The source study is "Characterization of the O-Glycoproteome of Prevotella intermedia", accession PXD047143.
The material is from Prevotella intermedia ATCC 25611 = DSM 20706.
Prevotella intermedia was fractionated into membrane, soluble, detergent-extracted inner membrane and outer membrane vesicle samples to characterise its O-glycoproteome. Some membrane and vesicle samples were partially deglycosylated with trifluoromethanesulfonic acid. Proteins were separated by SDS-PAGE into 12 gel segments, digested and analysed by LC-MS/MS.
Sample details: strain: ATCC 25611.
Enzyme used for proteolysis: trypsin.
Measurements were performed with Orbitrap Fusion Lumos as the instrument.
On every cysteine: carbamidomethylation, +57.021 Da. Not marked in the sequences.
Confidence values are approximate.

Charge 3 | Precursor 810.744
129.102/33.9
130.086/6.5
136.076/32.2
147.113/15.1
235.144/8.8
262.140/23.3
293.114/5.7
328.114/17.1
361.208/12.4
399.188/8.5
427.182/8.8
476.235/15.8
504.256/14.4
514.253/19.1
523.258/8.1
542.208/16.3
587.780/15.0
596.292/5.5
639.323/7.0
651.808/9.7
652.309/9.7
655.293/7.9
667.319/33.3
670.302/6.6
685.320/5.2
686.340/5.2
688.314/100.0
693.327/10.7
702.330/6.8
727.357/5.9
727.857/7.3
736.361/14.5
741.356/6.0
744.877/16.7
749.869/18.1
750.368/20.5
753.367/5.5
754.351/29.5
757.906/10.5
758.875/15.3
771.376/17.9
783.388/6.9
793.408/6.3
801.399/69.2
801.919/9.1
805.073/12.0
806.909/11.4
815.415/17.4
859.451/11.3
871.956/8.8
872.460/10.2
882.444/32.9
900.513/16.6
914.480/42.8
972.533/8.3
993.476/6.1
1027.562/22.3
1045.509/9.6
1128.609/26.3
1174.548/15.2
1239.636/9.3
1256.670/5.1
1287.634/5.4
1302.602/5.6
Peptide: REFAYSKYEQTLILPDDVDK (0.99)
Modified residues: none
Molecular formula: C110H168N26O36
Calculated mass: 2429.2115 Da
Explained intensity: 81%
Bond coverage: 15 of 19
Precursor neutral mass: 2429.210 Da
Ions assigned: 129.102 = y1-H2O; 130.086 = y1-NH3; 136.076 = imm(Y); 147.113 = y1; 262.140 = y2; 293.114 = YE internal; 328.114 = PDD internal; 361.208 = y3; 427.182 = PDDV internal; 476.235 = y4; 504.256 = b4; 514.253 = b8-H2O(2+); 523.258 = b8(2+); 542.208 = PDDVD internal; 587.780 = b9(2+); 639.323 = a5; 651.808 = b10(2+); 652.309 = b10(2+) iso1; 667.319 = b5; 670.302 = y6-H2O; 688.314 = y6; 693.327 = b11-H2O(2+); 702.330 = b11(2+); 749.869 = b12-H2O(2+); 750.368 = b12-NH3(2+); 754.351 = b6; 758.875 = b12(2+); 783.388 = y7-H2O; 801.399 = y7; 805.073 = precursor-NH3(3+); 806.909 = b13-NH3(2+); 815.415 = b13(2+); 871.956 = b14(2+); 872.460 = b14(2+) iso1; 882.444 = b7; 914.480 = y8; 1027.562 = y9; 1045.509 = b8; 1128.609 = y10; 1174.548 = b9; 1239.636 = y11-NH3; 1256.670 = y11; 1302.602 = b10